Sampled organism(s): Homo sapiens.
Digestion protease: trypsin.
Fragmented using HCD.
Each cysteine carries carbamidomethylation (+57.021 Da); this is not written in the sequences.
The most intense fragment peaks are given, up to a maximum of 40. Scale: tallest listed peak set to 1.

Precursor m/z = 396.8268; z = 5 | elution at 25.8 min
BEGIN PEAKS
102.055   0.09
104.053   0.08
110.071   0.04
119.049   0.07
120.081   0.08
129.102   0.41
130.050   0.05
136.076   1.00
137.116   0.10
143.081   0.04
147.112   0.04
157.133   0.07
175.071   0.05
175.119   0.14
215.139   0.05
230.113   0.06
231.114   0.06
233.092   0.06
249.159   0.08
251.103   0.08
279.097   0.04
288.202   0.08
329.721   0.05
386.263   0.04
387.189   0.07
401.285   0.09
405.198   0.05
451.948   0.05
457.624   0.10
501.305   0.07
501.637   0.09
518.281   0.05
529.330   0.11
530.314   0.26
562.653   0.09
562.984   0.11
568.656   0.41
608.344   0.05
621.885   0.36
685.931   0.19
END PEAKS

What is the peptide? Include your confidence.
LYDSMKGKGTRDKVLIR (prob. 99%)

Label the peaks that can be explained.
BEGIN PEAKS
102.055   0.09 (?)
104.053   0.08 (immonium M)
110.071   0.04 (?)
119.049   0.07 (?)
120.081   0.08 (?)
129.102   0.41 (?)
130.050   0.05 (?)
136.076   1.00 (immonium Y)
137.116   0.10 (?)
143.081   0.04 (?)
147.112   0.04 (?)
157.133   0.07 (?)
175.071   0.05 (?)
175.119   0.14 (y1)
215.139   0.05 (?)
230.113   0.06 (?)
231.114   0.06 (?)
233.092   0.06 (?)
249.159   0.08 (a2)
251.103   0.08 (internal YD-CO)
279.097   0.04 (internal YD)
288.202   0.08 (y2)
329.721   0.05 (?)
386.263   0.04 (?)
387.189   0.07 (?)
401.285   0.09 (y3)
405.198   0.05 (?)
451.948   0.05 (?)
457.624   0.10 (y12+++)
501.305   0.07 (y13+++)
501.637   0.09 (y13+++ M+1)
518.281   0.05 (?)
529.330   0.11 (y9++)
530.314   0.26 (y14+++)
562.653   0.09 (?)
562.984   0.11 (?)
568.656   0.41 (y15+++)
608.344   0.05 (?)
621.885   0.36 (y11++)
685.931   0.19 (y12++)
END PEAKS